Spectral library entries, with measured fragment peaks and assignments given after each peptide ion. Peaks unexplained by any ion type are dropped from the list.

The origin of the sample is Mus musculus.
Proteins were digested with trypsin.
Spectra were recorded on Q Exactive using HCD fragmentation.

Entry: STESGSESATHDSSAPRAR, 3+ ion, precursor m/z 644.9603
161.09: 19 [a2+]
171.08: 33 [b2-H2O+]
175.12: 3 [y1+]
189.09: 24 [b2+]
199.07: 8 [ES-H2O internal]
217.08: 6 [ES internal]
231.10: 7 [TE internal]
300.12: 23 [b3-H2O+]
318.13: 3 [b3+]
372.71: 14 [y7++]
387.15: 3 [b4-H2O+]
430.23: 15 [y8++]
498.75: 6 [y9++]
539.26: 10 [y16+++]
549.28: 13 [y10++]
584.80: 13 [y11++]
615.95: 6 [y18+++]
619.80: 3 [y12-NH3++]
628.31: 42 [y12++]
638.96: 8 [p-H2O+++]
639.29: 12 [p-NH3+++]
692.83: 24 [y13++]
736.35: 24 [y14++]
744.42: 13 [y7+]
756.35: 3 [y15-NH3++]
764.86: 63 [y15++]
799.38: 10 [y16-H2O++]
799.87: 12 [y16-NH3++]
808.38: 100 [y16++]
863.90: 20 [y17-H2O++]
864.40: 28 [y17-H2O++ 13C]
872.90: 64 [y17++]
Estimated probability: 0.99

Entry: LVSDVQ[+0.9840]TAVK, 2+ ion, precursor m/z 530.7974
74.06: 1 [immonium T]
84.08: 7 [immonium K-NH3]
86.10: 81 [immonium L/I]
129.10: 9 [y1-H2O+]
130.09: 5 [y1-NH3+]
147.11: 11 [y1+]
159.11: 2 [VS-CO internal]
173.09: 2 [TA internal]
175.07: 2 [SD-CO internal]
185.17: 100 [a2+]
187.11: 4 [VS internal]
203.07: 3 [SD internal]
213.16: 32 [b2+]
229.12: 2 [VQ[+0.9840] internal]
246.18: 4 [y2+]
284.13: 1 [VSD-H2O internal]
302.14: 3 [VSD internal]
317.22: 4 [y3+]
418.27: 7 [y4+]
521.79: 2 [p-H2O++]
547.31: 5 [y5+]
646.38: 8 [y6+]
761.41: 5 [y7+]
848.44: 67 [y8+]
947.51: 6 [y9+]
Estimated probability: 0.99

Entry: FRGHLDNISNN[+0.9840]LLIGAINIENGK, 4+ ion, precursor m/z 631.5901
200.14: 4 [NI-CO internal]
201.12: 5 [IS internal]
204.14: 6 [y2+]
228.13: 7 [NI internal]
230.08: 3 [DN internal]
242.15: 5 [IGA internal]
301.15: 3 [y3-NH3+]
317.11: 4 [SNN[+0.9840] internal]
318.18: 12 [y3+]
357.18: 3 [NIE internal]
420.71: 7 [b7++]
429.21: 6 [y4-H2O+]
430.20: 5 [y4-NH3+]
447.22: 12 [y4+]
477.25: 9 [b8++]
511.76: 4 [b9-H2O++]
520.77: 4 [b9++]
560.31: 8 [y5+]
568.79: 3 [b10-H2O++]
577.79: 5 [b10++]
611.34: 3 [b5+]
626.30: 5 [b11-H2O++]
626.79: 10 [b11-NH3++]
635.30: 100 [b11++]
657.33: 5 [y6-NH3+]
674.35: 28 [y6+]
682.84: 5 [b12-H2O++]
683.33: 6 [b12-NH3++]
691.85: 56 [b12++]
726.37: 4 [b6+]
739.87: 5 [b13-NH3++]
748.39: 27 [b13++]
787.43: 13 [y7+]
804.92: 4 [b14++]
833.44: 5 [b15++]
840.42: 4 [b7+]
858.47: 11 [y8+]
860.45: 3 [b16-NH3++]
868.96: 4 [b16++]
898.47: 4 [y9-NH3+]
915.49: 45 [y9+]
953.49: 5 [b8+]
1028.58: 16 [y10+]
1030.56: 3 [b19-NH3++]
1269.60: 5 [b11+]
1382.68: 4 [b12+]
Estimated probability: 0.95

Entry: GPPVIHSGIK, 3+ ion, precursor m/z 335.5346
70.07: 100 [immonium P]
72.08: 5 [immonium V]
74.06: 1 [y1++]
84.08: 12 [immonium K-NH3]
86.10: 17 [immonium L/I]
110.07: 6 [immonium H]
127.09: 73 [a2+]
129.10: 12 [y1-H2O+]
130.09: 9 [y1-NH3+]
147.11: 13 [y1+]
155.08: 17 [b2+]
169.13: 37 [PV-CO internal]
197.13: 19 [PV internal]
225.10: 1 [HS internal]
251.15: 3 [IH internal]
260.20: 1 [y2+]
271.16: 2 [y5++]
310.21: 2 [PVI internal]
316.53: 2 [y9+++]
317.22: 2 [y3+]
327.70: 2 [y6++]
338.18: 1 [IHS internal]
350.22: 1 [VIH internal]
377.24: 2 [y7++]
395.20: 4 [IHSG internal]
404.25: 10 [y4+]
416.76: 2 [y8-H2O++]
425.76: 16 [y8++]
447.27: 2 [PVIH internal]
523.30: 2 [y5-H2O+]
541.31: 11 [y5+]
591.33: 2 [PVIHSG internal]
636.38: 1 [y6-H2O+]
654.40: 23 [y6+]
753.46: 8 [y7+]
Estimated probability: 0.99

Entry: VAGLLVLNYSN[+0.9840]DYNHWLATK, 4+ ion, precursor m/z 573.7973
159.09: 13 [immonium W]
171.11: 19 [b2+]
185.17: 47 [LV-CO internal]
213.16: 14 [LV internal]
228.13: 72 [b3+]
242.15: 41 [AGL internal]
248.16: 47 [y2+]
250.12: 40 [NY-CO internal]
278.11: 14 [NY internal]
284.20: 29 [GLL internal]
313.23: 46 [a4+]
319.20: 56 [y3+]
341.22: 51 [b4+]
355.24: 58 [AGLL internal]
426.31: 32 [a5+]
432.28: 14 [y4+]
440.29: 13 [LVLN internal]
454.31: 94 [b5+]
516.77: 15 [y8++]
525.38: 17 [a6+]
553.37: 42 [b6+]
618.35: 34 [y5+]
631.79: 65 [y10++]
651.33: 11 [y16+++]
666.31: 17 [y11-H2O++]
675.31: 100 [y11++]
756.85: 43 [y12++]
813.87: 36 [y13++]
869.46: 15 [y7+]
870.42: 14 [y14++]
1262.59: 18 [y10+]
1349.60: 30 [y11+]
Estimated probability: 0.98